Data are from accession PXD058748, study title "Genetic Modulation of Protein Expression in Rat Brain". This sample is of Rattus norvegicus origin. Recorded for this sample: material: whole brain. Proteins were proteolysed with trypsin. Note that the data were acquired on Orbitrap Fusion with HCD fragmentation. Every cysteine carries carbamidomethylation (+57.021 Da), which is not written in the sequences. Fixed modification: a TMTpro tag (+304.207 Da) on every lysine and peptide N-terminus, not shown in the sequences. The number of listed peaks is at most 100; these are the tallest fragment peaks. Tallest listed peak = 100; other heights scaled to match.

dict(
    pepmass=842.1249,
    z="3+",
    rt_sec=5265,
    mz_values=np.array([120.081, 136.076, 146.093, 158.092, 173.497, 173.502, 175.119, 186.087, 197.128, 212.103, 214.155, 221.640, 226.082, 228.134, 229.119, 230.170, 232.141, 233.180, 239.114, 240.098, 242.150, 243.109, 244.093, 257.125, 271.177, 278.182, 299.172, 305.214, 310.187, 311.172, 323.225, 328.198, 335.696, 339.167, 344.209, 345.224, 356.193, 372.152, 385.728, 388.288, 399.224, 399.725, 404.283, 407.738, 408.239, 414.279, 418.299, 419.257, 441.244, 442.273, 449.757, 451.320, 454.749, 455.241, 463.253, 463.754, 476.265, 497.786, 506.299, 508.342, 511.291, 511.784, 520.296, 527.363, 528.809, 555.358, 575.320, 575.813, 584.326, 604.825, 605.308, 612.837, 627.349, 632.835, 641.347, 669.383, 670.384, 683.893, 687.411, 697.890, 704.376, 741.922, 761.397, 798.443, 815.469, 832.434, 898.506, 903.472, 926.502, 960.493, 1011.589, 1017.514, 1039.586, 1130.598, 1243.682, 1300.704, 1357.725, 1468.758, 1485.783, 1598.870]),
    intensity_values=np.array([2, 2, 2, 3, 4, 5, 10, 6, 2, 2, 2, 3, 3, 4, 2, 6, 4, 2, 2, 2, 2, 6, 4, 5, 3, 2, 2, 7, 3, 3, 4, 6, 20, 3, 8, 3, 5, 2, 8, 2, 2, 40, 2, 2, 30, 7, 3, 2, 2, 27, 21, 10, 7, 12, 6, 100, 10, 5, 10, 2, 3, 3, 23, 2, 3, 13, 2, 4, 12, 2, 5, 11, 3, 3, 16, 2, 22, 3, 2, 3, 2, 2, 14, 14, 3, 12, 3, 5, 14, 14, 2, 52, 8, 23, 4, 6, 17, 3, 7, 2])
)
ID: HIDQQIQGGLLGGAAGVEMLGR (confidence 0.99)
Mods: only the fixed ones | Elemental formula: C102[13C]7H183N31[15N]2O33S | Theoretical neutral mass: 2523.3552 Da | Error: -0.9 ppm | Cleavages seen: 21 of 21 | Neutral mass: 2523.353 Da | Residues whose order the peaks leave open: none
Identified fragments: 158.092: y1-NH3, 175.119: y1, 186.087: internal QG, 214.155: internal QI-CO, 221.640: b1(2+), 228.134: internal GGL, 229.119: internal ID, 232.141: y2, 242.150: internal QI, 243.109: internal QGG, 244.093: internal DQ, 257.125: internal QQ, 278.182: b2(2+), 299.172: internal IQG, 305.214: cleaved tag, 328.198: y3-NH3, 335.696: b3(2+), 345.224: y3, 356.193: internal IQGG, 372.152: internal DQQ, 399.725: b4(2+), 414.279: a1, 442.273: b1, 454.749: b5-H2O(2+), 455.241: b5-NH3(2+), 463.754: b5(2+), 476.265: y4, 511.291: b6-H2O(2+), 511.784: b6-NH3(2+), 520.296: b6(2+), 527.363: a2, 555.358: b2, 575.320: b7-H2O(2+), 575.813: b7-NH3(2+), 584.326: b7(2+), 605.308: y5, 612.837: b8(2+), 632.835: b9-NH3(2+), 641.347: b9(2+), 670.384: b3, 697.890: b10(2+), 704.376: y6, 761.397: y7, 798.443: b4, 832.434: y8, 898.506: a5, 903.472: y9, 926.502: b5, 960.493: y10, 1011.589: a6, 1017.514: y11, 1039.586: b6, 1130.598: y12, 1243.682: y13, 1300.704: y14, 1357.725: y15, 1468.758: y16-NH3, 1485.783: y16, 1598.870: y17